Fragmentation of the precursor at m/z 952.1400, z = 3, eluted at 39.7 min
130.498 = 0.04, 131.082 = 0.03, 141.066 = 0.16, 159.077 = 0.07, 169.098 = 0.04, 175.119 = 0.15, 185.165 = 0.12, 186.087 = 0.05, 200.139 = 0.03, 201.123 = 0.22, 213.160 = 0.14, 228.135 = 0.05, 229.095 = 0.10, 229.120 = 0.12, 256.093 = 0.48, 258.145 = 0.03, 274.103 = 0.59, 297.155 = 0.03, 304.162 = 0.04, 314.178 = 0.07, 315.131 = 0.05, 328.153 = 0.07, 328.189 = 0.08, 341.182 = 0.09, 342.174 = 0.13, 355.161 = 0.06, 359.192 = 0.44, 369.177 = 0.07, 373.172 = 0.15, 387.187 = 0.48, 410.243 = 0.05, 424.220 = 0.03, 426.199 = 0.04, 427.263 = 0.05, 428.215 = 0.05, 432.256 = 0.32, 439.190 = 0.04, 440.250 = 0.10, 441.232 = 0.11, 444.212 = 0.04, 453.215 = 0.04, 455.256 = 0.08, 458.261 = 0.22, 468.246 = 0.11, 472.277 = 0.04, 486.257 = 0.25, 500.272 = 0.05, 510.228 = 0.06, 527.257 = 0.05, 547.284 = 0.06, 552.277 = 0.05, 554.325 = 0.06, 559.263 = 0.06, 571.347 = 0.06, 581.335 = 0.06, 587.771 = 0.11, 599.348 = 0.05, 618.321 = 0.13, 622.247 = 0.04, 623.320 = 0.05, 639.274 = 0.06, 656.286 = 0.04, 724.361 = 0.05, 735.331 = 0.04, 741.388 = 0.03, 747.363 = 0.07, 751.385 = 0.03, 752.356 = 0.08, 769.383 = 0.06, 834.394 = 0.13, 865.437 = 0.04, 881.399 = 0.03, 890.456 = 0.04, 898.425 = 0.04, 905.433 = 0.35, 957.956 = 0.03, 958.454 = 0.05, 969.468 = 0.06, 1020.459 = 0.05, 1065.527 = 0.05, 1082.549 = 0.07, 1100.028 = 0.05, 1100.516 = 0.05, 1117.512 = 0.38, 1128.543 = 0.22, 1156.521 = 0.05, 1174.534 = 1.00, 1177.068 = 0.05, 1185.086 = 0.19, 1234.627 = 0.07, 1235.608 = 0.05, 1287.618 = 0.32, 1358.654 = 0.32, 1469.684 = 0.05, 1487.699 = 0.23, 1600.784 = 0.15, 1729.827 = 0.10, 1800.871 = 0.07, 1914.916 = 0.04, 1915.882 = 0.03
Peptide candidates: {"GTDIVLGGNLNAELEALGPDASEADKER": "99%"}
Modified residues: none
Precursor error: -0.4 ppm
Bond coverage: 24 of 27
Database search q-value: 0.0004
Neutral mass: 2853.398 Da
Ion assignments:
175.119  y1
304.162  y2
432.256  y3
547.284  y4
618.321  y5
747.363  y6
834.394  y7
905.433  y8
1020.459  y9
1117.512  y10
559.263  y10^2+
1174.534  y11
587.771  y11^2+
1287.618  y12
1358.654  y13
1487.699  y14
1600.784  y15
1729.827  y16
1800.871  y17
1914.916  y18
957.956  y18^2+
1100.028  y21^2+
1128.543  y22^2+
1185.086  y23^2+
1234.627  y24^2+
159.077  b2
274.103  b3
387.187  b4
486.257  b5
444.212  y8-H2O^2+
1156.521  y11-H2O
1469.684  y14-H2O
141.066  b2-H2O
256.093  b3-H2O
369.177  b4-H2O
468.246  b5-H2O
581.335  b6-H2O
131.082  a2
359.192  a4
458.261  a5
185.165  int. IV-CO
186.087  int. NA
200.139  int. NL-CO
201.123  int. DI-CO
213.160  int. IV
228.135  int. NL
229.095  int. GGN
229.120  int. DI
258.145  int. KE
315.131  int. NAE
328.189  int. DIV
342.174  int. NLN
355.161  int. DKE-H2O
373.172  int. DKE
428.215  int. LNAE
958.454  y18^2+ isotope

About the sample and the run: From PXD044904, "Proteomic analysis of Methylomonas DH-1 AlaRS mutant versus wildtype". Material from Methylomonas sp. was analysed. The sample: strain: DH-1; material: cells; medium: nitrate mineral salts medium with 20% methane. Digestion of the proteins employed trypsin. Recorded with HCD fragmentation (instrument: Q Exactive Plus).